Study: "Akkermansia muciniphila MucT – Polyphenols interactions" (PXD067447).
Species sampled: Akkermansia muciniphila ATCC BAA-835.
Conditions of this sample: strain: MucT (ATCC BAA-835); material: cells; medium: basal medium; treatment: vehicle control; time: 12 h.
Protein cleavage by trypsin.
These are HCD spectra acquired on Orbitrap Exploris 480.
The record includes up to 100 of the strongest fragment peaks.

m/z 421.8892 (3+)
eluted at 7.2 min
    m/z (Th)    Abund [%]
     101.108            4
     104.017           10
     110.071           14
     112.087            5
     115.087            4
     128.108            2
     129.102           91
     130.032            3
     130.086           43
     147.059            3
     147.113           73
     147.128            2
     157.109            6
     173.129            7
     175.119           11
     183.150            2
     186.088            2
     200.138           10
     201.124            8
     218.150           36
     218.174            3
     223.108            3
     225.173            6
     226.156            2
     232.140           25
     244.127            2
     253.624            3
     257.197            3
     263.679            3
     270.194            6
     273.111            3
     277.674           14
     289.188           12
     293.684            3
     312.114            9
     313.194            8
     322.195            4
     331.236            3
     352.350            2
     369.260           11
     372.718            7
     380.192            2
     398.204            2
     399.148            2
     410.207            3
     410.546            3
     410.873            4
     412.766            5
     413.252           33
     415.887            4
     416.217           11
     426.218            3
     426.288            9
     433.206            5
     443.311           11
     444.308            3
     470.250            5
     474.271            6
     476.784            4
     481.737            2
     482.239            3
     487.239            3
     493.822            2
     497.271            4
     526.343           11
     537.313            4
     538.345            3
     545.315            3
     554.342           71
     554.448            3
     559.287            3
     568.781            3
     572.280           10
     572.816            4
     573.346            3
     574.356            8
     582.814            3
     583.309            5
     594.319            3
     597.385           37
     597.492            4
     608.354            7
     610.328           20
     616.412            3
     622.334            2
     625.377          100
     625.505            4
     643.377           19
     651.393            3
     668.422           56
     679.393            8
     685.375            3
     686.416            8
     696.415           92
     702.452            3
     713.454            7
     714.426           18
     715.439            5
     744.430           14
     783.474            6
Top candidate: C[Propionamide]HSYKDKIAK, probability 80%; alternatively C[Propionamide]HSYKDKLAK, probability 5%
Precursor neutral mass: 1262.646 Da
Identified fragments for the leading candidate:
101.108: imm. K
110.071: imm. H
129.102: y1-18
130.086: y1-17
147.059: a1
147.113: y1
200.138: y2-18
201.124: y2-17
218.150: y2
312.114: b2
331.236: y3
399.148: b3
415.887: parent-18(3+)
416.217: parent-17(3+)
476.784: y8(2+)
545.315: y9(2+)
559.287: b9(2+)
574.356: y5
702.452: y6